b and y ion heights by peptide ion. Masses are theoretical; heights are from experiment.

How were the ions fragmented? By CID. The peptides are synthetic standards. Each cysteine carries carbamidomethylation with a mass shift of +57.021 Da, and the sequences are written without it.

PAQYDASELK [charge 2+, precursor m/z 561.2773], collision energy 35
169.097=11 = b2|260.197=33 = y2
274.158=2 = y5^2|297.156=38 = b3
331.671=2 = y6^2|389.239=7 = y3
460.219=15 = b4|476.271=21 = y4
477.232=11 = y8^2|512.751=5 = y9^2
547.309=52 = y5|575.246=29 = b5
646.283=4 = b6|662.336=40 = y6
733.315=4 = b7|825.399=100 = y7
862.358=29 = b8|953.457=86 = y8
975.442=12 = b9|1024.495=28 = y9

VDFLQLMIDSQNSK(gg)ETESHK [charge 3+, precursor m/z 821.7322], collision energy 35
362.171=9 = b3|365.672=1 = y6^2
371.204=3 = y3|475.255=6 = b4
486.741=4 = y7^2|500.246=2 = y4
530.257=5 = y8^2|587.278=9 = y9^2
601.294=8 = y5|603.314=10 = b5
651.308=5 = y10^2|694.824=19 = y11^2
716.398=16 = b6|730.337=10 = y6
752.337=45 = y12^2|808.879=31 = y13^2
847.438=7 = b7|867.430=3 = b14^2
874.399=100 = y14^2|930.941=50 = y15^2
931.951=71 = b15^2|960.522=5 = b8
972.474=6 = y7|982.475=2 = b16^2
994.971=42 = y16^2|1046.996=3 = b17^2
1051.513=31 = y17^2|1059.506=3 = y8
1075.549=6 = b9|1090.512=1 = b18^2
1125.047=13 = y18^2|1159.042=6 = b19^2
1162.581=2 = b10|1173.549=2 = y9
1182.560=13 = y19^2|1290.640=1 = b11
1388.640=1 = y11

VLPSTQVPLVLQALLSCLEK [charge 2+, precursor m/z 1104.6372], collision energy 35
549.270=2 = y4|626.351=2 = b6
636.302=5 = y5|725.419=12 = b7
742.431=1 = y13^2|749.386=3 = y6
822.472=2 = b8|862.470=2 = y7
906.519=2 = y16^2|933.507=14 = y8
935.556=4 = b9|998.561=100 = y18^2
1034.625=4 = b10|1055.103=2 = y19^2
1061.566=6 = y9|1147.708=3 = b11
1174.650=8 = y10|1273.718=2 = y11
1275.767=49 = b12|1346.804=1 = b13
1459.888=2 = b14|1483.855=46 = y13
1572.972=2 = b15|1582.924=7 = y14
1660.004=1 = b16|1710.982=2 = y15

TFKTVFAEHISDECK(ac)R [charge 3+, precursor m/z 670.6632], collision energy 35
249.123=4 = b2|317.652=1 = y4^2
345.224=2 = y2|377.218=3 = b3
398.224=2 = b7^2|418.682=3 = y6^2
475.224=4 = y7^2|478.266=7 = b4
505.255=6 = y3|531.274=48 = b9^2
543.753=11 = y8^2|577.334=7 = b5
587.816=90 = b10^2|608.275=4 = y9^2
631.332=11 = b11^2|634.298=20 = y4
643.793=17 = y10^2|688.846=4 = b12^2
717.328=30 = y11^2|724.403=3 = b6
749.325=14 = y5|753.367=4 = b13^2
766.862=26 = y12^2|795.440=3 = b7
817.386=100 = y13^2|833.383=1 = b14^2
836.357=73 = y6|881.433=66 = y14^2
918.435=15 = b15^2|924.483=9 = b8
949.441=21 = y7|954.967=1 = y15^2
1061.542=5 = b9|1086.500=3 = y8

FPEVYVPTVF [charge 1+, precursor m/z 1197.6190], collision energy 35
374.171=3 = b3|463.255=12 = y4
473.239=6 = b4|562.324=5 = y5
636.303=13 = b5|725.387=1 = y6
735.371=100 = b6|832.424=1 = b7
933.472=11 = b8|1032.540=58 = b9

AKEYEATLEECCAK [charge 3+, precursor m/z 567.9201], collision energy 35
200.139=5 = b2|218.150=3 = y2
269.609=3 = y4^2|329.182=2 = b3
334.131=10 = y5^2|346.666=2 = b6^2
378.181=12 = y3|397.190=12 = b7^2
398.652=13 = y6^2|453.732=25 = b8^2
455.194=29 = y7^2|492.245=6 = b4
505.718=18 = y8^2|518.253=61 = b9^2
538.211=44 = y4|541.236=9 = y9^2
582.775=16 = b10^2|605.758=3 = y10^2
621.288=15 = b5|662.790=12 = b11^2
667.254=71 = y5|687.289=2 = y11^2
692.325=18 = b6|742.805=7 = b12^2
751.811=2 = y12^2|778.324=53 = b13^2
793.373=35 = b7|796.296=100 = y6
906.457=20 = b8|909.380=12 = y7
1010.428=1 = y8|1035.499=7 = b9

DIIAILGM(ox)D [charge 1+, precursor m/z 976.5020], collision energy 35
281.080=3 = y2|338.102=11 = y3
342.202=7 = b3|413.239=34 = b4
451.186=39 = y4|526.324=92 = b5
635.307=23 = y6|639.408=76 = b6
696.429=33 = b7|748.391=13 = y7
843.464=100 = b8

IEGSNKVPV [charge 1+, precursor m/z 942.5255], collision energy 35
629.325=12 = b6|700.399=3 = y7
728.394=100 = b7|825.446=2 = b8

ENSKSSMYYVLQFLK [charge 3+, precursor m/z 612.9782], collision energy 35
244.093=5 = b2|260.197=9 = y2
268.166=2 = y4^2|324.708=4 = y5^2
331.125=2 = b3|374.242=23 = y6^2
382.666=2 = b7^2|407.265=38 = y3
455.773=43 = y7^2|459.220=4 = b4
464.197=8 = b8^2|535.324=79 = y4
537.305=45 = y8^2|546.252=41 = b5
595.263=62 = b10^2|602.825=7 = y9^2
633.284=5 = b6|646.341=2 = y10^2
648.408=100 = y5|651.805=26 = b11^2
689.857=4 = y11^2|715.835=15 = b12^2
747.476=68 = y6|753.905=4 = y12^2
764.324=12 = b7|789.369=19 = b13^2
797.421=30 = y13^2|845.911=35 = b14^2
910.540=54 = y7|927.388=13 = b8
1073.603=18 = y8|1090.451=5 = b9
1189.519=6 = b10

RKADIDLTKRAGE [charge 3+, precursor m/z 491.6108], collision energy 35
205.082=2 = y2|216.614=5 = y4^2
236.137=2 = b4^2|276.119=2 = y3
280.661=3 = y5^2|285.203=2 = b2
292.679=4 = b5^2|331.185=12 = y6^2
350.193=14 = b6^2|356.240=2 = b3
387.727=99 = y7^2|406.735=8 = b7^2
432.220=33 = y4|445.241=19 = y8^2
457.259=10 = b8^2|471.267=100 = b4
501.783=58 = y9^2|521.306=4 = b9^2
559.296=2 = y10^2|560.315=28 = y5
584.352=11 = b5|594.815=6 = y11^2
599.357=11 = b10^2|634.875=2 = b11^2
658.862=7 = y12^2|661.363=37 = y6
663.386=14 = b12^2|699.378=57 = b6
774.447=11 = y7|812.462=5 = b7
889.474=6 = y8|913.510=2 = b8

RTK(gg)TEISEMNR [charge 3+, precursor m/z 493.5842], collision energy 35
175.119=2 = y1|250.651=4 = b3^2
258.156=4 = b2|275.126=2 = y4^2
289.162=7 = y2|301.174=4 = b4^2
318.642=8 = y5^2|365.696=12 = b5^2
375.184=14 = y6^2|420.202=39 = y3
422.238=64 = b6^2|439.705=3 = y7^2
465.754=22 = b7^2|500.294=7 = b3
530.275=14 = b8^2|549.245=34 = y4
595.795=7 = b9^2|601.342=9 = b4
611.298=2 = y9^2|636.277=100 = y5
652.817=3 = b10^2|661.822=4 = y10^2
730.384=20 = b5|749.361=19 = y6
843.468=9 = b6|878.404=2 = y7

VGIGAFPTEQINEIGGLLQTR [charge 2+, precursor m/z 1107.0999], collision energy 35
398.240=1 = b5|404.225=6 = y3
517.309=19 = y4|545.308=8 = b6
630.393=3 = y5|687.415=11 = y6
743.409=1 = b8|744.436=57 = y7
834.949=17 = y15^2|857.520=25 = y8
872.451=4 = b9|908.484=16 = y16^2
944.002=1 = y17^2|972.513=7 = y18^2
986.563=9 = y9|1000.510=4 = b10
1029.055=8 = y19^2|1057.566=3 = y20^2
1100.606=9 = y10|1213.690=15 = y11
1227.637=3 = b12|1341.749=17 = y12
1356.679=7 = b13|1469.763=15 = b14
1470.791=15 = y13|1526.785=4 = b15
1571.839=4 = y14|1583.806=1 = b16
1668.891=100 = y15|1696.891=5 = b17
1809.974=4 = b18|1815.960=9 = y16
1938.033=3 = b19

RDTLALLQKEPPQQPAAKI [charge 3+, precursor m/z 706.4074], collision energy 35
260.197=7 = y2|272.135=1 = b2
331.234=2 = y3|335.698=1 = b6^2
392.240=2 = b7^2|402.271=1 = y4
426.751=3 = y8^2|456.269=1 = b8^2
475.277=7 = y9^2|486.267=4 = b4
499.324=22 = y5|520.317=3 = b9^2
539.798=1 = y10^2|557.304=13 = b5
584.838=100 = b10^2|603.846=11 = y11^2
627.382=2 = y6|633.364=12 = b11^2
667.875=3 = y12^2|670.388=38 = b6
681.891=2 = b12^2|724.417=2 = y13^2
745.920=11 = b13^2|755.441=3 = y7
780.959=1 = y14^2|783.472=37 = b7
809.949=37 = b14^2|852.494=3 = y8
858.476=1 = b15^2|893.994=20 = b16^2
911.531=51 = b8|923.543=2 = y17^2
929.513=70 = b17^2|949.547=36 = y9
981.057=2 = y18^2|993.560=7 = b18^2
1039.626=44 = b9|1078.589=12 = y10
1168.668=12 = b10|1206.684=4 = y11
1334.743=1 = y12

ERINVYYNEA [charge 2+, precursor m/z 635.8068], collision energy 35
219.098=1 = y2|286.151=2 = b2
333.140=9 = y3|399.235=2 = b3
496.204=20 = y4|513.278=8 = b4
526.762=10 = b8^2|571.285=13 = y9^2
591.283=100 = b9^2|612.346=66 = b5
659.267=31 = y5|758.336=9 = y6
775.410=38 = b6|872.378=3 = y7
938.473=30 = b7|985.463=2 = y8
1052.516=15 = b8|1141.564=1 = y9